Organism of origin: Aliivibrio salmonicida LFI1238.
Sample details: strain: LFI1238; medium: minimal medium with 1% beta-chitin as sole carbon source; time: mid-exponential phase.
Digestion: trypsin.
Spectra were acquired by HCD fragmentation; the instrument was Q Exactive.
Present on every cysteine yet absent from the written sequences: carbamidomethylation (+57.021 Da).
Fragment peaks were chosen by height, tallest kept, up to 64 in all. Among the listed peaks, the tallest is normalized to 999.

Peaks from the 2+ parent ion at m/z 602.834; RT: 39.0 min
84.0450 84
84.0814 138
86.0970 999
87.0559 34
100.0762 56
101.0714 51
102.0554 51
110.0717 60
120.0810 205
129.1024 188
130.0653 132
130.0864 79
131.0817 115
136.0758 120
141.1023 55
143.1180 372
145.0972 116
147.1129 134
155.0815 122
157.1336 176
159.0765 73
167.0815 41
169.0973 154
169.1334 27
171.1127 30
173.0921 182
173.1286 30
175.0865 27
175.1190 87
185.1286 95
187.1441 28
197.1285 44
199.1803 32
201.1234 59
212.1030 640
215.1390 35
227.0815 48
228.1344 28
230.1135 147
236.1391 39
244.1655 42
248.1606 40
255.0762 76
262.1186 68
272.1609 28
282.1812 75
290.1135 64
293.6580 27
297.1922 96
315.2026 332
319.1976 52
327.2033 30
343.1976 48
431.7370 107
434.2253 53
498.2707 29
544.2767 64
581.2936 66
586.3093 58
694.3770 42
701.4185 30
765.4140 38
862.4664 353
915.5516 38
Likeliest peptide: ATGIPALFDATK (near certain)
Mods: none; Chemical formula: C55H89N13O17; Theoretical neutral mass: 1203.6499 Da; Cleavages seen: 10 of 11; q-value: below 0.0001; Protein match: Phosphopentomutase (deoB, B6ENG5); Position in protein: 274-285; Neutral mass: 1203.653 Da
Marked peaks: imm K-NH3 84.0814, imm L/I 86.0970, imm F 120.0810, y1-H2O 129.1024, y1-NH3 130.0864, internal TG-CO 131.0817, internal PA-CO 141.1023, internal GI-CO 143.1180, a2 145.0972, y1 147.1129, b2-H2O 155.0815, internal AL-CO 157.1336, internal TG 159.0765, internal PA 169.0973, internal GI 171.1127, b2 173.0921, internal AL 185.1286, b3-H2O 212.1030, b3 230.1135, y2 248.1606, internal TGI 272.1609, internal IPA 282.1812, a4 315.2026, y3 319.1976, b4 343.1976, y8^2 431.7370, y4 434.2253, internal PALFD 544.2767, y5 581.2936, y6 694.3770, y7 765.4140, y8 862.4664